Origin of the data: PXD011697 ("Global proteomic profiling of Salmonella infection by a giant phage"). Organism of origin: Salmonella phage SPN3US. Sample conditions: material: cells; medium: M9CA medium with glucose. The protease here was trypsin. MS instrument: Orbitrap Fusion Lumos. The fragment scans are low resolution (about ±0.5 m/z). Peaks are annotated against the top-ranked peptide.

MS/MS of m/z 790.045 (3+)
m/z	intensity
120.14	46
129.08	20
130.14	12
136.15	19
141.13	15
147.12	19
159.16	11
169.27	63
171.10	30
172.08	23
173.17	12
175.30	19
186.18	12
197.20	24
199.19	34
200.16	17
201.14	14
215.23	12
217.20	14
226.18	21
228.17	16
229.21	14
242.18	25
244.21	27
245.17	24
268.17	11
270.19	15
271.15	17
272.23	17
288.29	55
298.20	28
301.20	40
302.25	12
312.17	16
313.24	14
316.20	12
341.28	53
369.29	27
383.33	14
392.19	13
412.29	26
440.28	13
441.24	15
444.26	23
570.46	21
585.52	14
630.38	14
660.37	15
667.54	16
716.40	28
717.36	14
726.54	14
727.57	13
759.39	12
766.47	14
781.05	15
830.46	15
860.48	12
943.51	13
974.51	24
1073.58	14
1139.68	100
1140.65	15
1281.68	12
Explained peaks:
  175.30 y1
  288.29 y2
  860.48 y7
  974.51 y8
  1073.58 y9
  169.27 b2
  268.17 b3
  383.33 b4
  141.13 a2
  660.37 y5 or y11(2+)
  120.14 F immonium
Leading candidate: APVDEFFENVM(+15.99)VNAEEKDIR
Chance of being right: 99%
PTMs: oxidation on M11
Calculated monoisotopic mass: 2367.1053 Da
Intensity explained: 21%
Backbone bonds with an ion: 8 of 19
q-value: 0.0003
Neutral mass: 2367.113 Da
Order taken from the database: A1-P2, E5-M11, A14-D18